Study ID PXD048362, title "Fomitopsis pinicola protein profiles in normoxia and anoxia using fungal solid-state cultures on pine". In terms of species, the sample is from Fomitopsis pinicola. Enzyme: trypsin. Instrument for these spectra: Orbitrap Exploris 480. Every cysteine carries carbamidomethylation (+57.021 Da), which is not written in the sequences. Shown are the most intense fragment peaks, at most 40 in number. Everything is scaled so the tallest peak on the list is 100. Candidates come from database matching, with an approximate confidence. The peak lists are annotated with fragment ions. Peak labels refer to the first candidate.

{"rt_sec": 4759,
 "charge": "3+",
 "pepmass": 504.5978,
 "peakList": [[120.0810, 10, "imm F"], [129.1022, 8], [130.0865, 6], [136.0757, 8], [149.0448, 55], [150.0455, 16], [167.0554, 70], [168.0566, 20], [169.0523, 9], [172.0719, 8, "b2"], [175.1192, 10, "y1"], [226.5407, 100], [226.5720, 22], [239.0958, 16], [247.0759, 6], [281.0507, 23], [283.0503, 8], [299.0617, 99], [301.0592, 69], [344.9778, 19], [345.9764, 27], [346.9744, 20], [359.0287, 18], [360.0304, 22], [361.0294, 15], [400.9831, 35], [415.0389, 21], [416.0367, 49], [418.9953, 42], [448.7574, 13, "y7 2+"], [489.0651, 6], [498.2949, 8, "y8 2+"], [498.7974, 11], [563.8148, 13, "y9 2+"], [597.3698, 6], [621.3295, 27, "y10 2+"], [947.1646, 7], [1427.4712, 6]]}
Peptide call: NGVDMVFASFIRR
How sure: 90%
Chemical formula: C67H106N20O18S
Theoretical neutral mass: 1510.7715 Da
Matched intensity: 10%
Residues the ladder does not order: N1-G2, F7-R12